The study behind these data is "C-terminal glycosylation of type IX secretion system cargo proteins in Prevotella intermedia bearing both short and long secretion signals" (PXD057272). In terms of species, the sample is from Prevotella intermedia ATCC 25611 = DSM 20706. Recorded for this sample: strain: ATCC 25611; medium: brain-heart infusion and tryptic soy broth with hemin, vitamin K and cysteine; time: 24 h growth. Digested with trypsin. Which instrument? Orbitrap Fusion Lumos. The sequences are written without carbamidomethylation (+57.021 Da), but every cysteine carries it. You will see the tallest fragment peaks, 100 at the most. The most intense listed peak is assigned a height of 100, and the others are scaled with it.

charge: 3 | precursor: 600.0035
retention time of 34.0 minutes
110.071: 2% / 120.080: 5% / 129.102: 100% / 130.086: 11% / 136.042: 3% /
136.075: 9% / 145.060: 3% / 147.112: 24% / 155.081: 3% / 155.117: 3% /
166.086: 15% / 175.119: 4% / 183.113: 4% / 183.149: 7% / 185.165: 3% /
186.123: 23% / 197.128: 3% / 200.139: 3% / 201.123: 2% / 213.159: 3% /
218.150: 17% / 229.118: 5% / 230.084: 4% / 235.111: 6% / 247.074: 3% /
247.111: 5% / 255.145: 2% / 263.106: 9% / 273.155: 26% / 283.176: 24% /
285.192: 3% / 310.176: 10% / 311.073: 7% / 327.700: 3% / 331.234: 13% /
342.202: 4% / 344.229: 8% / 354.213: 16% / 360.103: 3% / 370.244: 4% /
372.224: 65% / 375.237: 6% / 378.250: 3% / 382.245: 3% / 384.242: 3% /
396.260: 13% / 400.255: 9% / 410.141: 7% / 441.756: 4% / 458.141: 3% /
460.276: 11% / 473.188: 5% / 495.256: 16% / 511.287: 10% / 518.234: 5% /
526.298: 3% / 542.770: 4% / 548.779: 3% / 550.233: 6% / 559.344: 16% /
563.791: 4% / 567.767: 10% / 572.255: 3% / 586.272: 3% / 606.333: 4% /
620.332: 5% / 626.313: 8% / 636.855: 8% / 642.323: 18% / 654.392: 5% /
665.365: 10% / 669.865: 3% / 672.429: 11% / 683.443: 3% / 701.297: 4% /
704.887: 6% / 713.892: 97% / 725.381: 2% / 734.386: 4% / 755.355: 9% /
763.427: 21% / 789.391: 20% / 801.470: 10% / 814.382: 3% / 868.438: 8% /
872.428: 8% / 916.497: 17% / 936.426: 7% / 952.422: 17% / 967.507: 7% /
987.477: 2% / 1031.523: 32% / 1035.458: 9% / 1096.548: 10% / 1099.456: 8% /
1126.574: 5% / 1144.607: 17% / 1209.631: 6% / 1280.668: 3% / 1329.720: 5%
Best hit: SGKVPGKIDDEIVELAK, 0.99
Modifications: none | Formula: C79H136N20O27 | Calculated mass: 1796.9884 Da | Mass error: +0.2 ppm | Explained intensity: 69% | Bond coverage: 15 of 16 | Precursor neutral mass: 1796.989 Da
Labelled peaks:
147.112  y1
218.150  y2
331.234  y3
460.276  y4
559.344  y5
672.429  y6
801.470  y7
916.497  y8
1031.523  y9
1144.607  y10
636.855  y11++
1329.720  y12
665.365  y12++
713.892  y13++
763.427  y14++
145.060  b2
273.155  b3
372.224  b4
526.298  b6
654.392  b7
327.700  b7++
384.242  b8++
441.756  b9++
1126.574  b11
563.791  b11++
620.332  b12++
669.865  b13++
734.386  b14++
129.102  y1-H2O
130.086  y1-NH3
200.139  y2-H2O
201.123  y2-NH3
704.887  y13-H2O++
255.145  b3-H2O
354.213  b4-H2O
375.237  b8-H2O++
725.381  b14-H2O++
344.229  a4
155.081  PG internal
185.165  IV-CO internal
186.123  GK internal
197.128  VP internal
213.159  IV internal
229.118  ID internal
283.176  PGK internal
285.192  GKV internal
342.202  EIV internal
360.103  DDE internal
382.245  GKVP internal
396.260  PGKI internal
473.188  IDDE internal
511.287  PGKID internal
626.313  PGKIDD internal